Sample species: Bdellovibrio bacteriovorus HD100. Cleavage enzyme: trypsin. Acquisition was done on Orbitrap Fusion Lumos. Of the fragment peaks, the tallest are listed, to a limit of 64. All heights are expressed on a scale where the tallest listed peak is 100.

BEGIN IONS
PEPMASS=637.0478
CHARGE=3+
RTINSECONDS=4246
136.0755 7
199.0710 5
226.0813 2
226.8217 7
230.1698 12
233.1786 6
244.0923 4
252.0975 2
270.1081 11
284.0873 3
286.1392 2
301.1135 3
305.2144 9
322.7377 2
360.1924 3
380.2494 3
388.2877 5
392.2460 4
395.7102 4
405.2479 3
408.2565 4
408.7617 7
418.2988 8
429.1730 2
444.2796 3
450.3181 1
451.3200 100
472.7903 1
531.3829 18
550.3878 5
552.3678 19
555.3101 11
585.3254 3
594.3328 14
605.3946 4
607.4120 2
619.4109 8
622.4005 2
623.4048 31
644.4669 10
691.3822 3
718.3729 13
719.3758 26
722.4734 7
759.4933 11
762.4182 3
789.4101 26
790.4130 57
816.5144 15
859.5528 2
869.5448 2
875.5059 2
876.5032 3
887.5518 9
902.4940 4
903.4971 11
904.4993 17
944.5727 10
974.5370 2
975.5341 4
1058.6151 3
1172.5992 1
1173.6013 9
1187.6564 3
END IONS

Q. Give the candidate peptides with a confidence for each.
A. (tmtpro)-LILDGAGNEVATK(tmtpro) - 99%

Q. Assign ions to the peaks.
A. 451.3200 = y1 +K(tmtpro), 552.3678 = y2 +T, 623.4048 = y3 +A, 722.4734 = y4 +V, 418.2988 = b1 +(tmtpro)-L, 531.3829 = b2 +I, 644.4669 = b3 +L, 759.4933 = b4 +D, 816.5144 = b5 +G, 887.5518 = b6 +A, 944.5727 = b7 +G, 1058.6151 = b8 +N, 1187.6564 = b9 +E, 605.3946 = y3-H2O, 869.5448 = b6-H2O, 859.5528 = a6, 226.0813 = internal NE-H2O, 244.0923 = internal NE, 286.1392 = internal LDG, 301.1135 = internal GNE, 305.2144 = cleaved tag

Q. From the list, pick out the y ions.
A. y1, y2, y3 and y4.

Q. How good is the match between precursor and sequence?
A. Referenced to the computed m/z of 637.0465, the error is +2.0 ppm.

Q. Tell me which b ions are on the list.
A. b1, b2, b3, b4, b5, b6, b7, b8 and b9.

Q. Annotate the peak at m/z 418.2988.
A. That's b1 at m/z 418.2988, in other words the first residue (L), charge 1+.